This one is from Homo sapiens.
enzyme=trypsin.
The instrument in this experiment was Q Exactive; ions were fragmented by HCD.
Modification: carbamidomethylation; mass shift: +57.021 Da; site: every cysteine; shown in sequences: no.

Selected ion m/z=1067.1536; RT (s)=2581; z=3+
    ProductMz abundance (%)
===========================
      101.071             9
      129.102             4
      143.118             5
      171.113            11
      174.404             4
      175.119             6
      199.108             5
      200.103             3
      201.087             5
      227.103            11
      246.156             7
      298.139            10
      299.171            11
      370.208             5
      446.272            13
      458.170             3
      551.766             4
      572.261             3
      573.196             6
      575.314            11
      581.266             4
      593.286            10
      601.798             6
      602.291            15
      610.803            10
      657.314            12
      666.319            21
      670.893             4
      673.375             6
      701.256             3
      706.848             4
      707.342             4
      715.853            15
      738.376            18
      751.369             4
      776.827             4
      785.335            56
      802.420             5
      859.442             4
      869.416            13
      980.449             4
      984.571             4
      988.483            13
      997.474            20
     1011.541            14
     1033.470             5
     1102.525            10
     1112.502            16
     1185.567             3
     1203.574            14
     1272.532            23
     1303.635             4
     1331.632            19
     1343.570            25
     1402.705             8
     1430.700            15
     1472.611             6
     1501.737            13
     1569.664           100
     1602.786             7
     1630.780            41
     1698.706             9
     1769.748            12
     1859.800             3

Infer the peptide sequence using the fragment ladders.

The uncharged mass of the precursor at m/z 1067.1536 (3+) is 3198.439 Da.

y ladder as read from the C-terminus, with water plus a proton (19.018) as the base:
y1 175.119: +156.101 = R
y2 246.156: +71.037 = A
y4 446.272: +200.116 = possibly L/I + S, or T + V (order not shown)
y5 575.314: +129.042 = E
y6 738.376: +163.062 = Y
y7 869.416: +131.040 = M
y8 997.474: +128.058 = Q
y9 1112.502: +115.028 = D
y10 1272.532: +160.030 = C(+57.02)
y11 1343.570: +71.038 = A
y12 1472.611: +129.041 = E
y13 1569.664: +97.053 = P
y14 1698.706: +129.042 = E
y15 1769.748: +71.042 = A
Subtract the last y ion from the whole peptide (MH+): 1429.70 = a gap, not read here

b series | from N-terminus | start H+ (1.007):
b2 171.113: +170.106 = possibly A + V, or G + L/I (order not shown)
b3 299.171: +128.058 = Q
b4 370.208: +71.037 = A
b6 673.375: +303.167 = possibly F + R (order not shown)
b7 802.420: +129.045 = E
b8 859.442: +57.022 = G
b9 988.483: +129.041 = E
b10 1102.525: +114.042 = N
b11 1203.574: +101.049 = T
b12 1331.632: +128.058 = Q
b13 1430.700: +99.068 = V
b14 1501.737: +71.037 = A
b15 1630.780: +129.043 = E

Together the steps give <170.106>QA<303.167>EGENTQVAEPEACDQMYE<200.116>AR, with each open stretch written as its mass.

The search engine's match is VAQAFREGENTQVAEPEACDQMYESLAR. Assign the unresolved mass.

The gap of 170.106 is VA, calculated 170.106.
The gap of 303.167 is FR, calculated 303.170.
The gap of 200.116 is SL, calculated 200.116.
Its calculated mass is 3198.435 Da, and the precursor gives 3198.439.

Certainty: 99%
Interpreted peaks:
* 1569.664 = y13
* 785.335 = y13^2
* 1630.780 = b15
* 1343.570 = y11
* 1272.532 = y10
* 666.319 = b12^2
* 997.474 = y8
* 1331.632 = b12
* 738.376 = y6
* 1112.502 = y9
* 1430.700 = b13
* 602.291 = b11^2
* 715.853 = b13^2
* 1203.574 = b11
* 446.272 = y4
* 1501.737 = b14
* 988.483 = b9
* 869.416 = y7
* 1769.748 = y15
* 657.314 = b12-H2O^2
* 227.103 = internal-EP
* 575.314 = y5
* 299.171 = b3
* 171.113 = b2
* 1102.525 = b10
* 593.286 = b11-H2O^2
* 298.139 = internal-AEP
* 101.071 = imm(Q)
* 1698.706 = y14
* 1402.705 = a13
* 1602.786 = a15
* 246.156 = y2
* 1472.611 = y12
* 673.375 = b6
* 573.196 = internal-PEACD
* 175.119 = y1
* 201.087 = internal-AE
* 802.420 = b7
* 143.118 = a2
* 199.108 = internal-EP-CO
* 370.208 = b4
* 707.342 = b13-NH3^2
* 751.369 = b14^2
* 776.827 = y13-NH3^2
* 551.766 = b10^2
* 706.848 = b13-H2O^2
* 980.449 = y8-NH3
* 859.442 = b8
* 1303.635 = a12
* 200.103 = internal-AQ
* 701.256 = internal-PEACDQ
* 458.170 = internal-PEAC
* 1185.567 = b11-H2O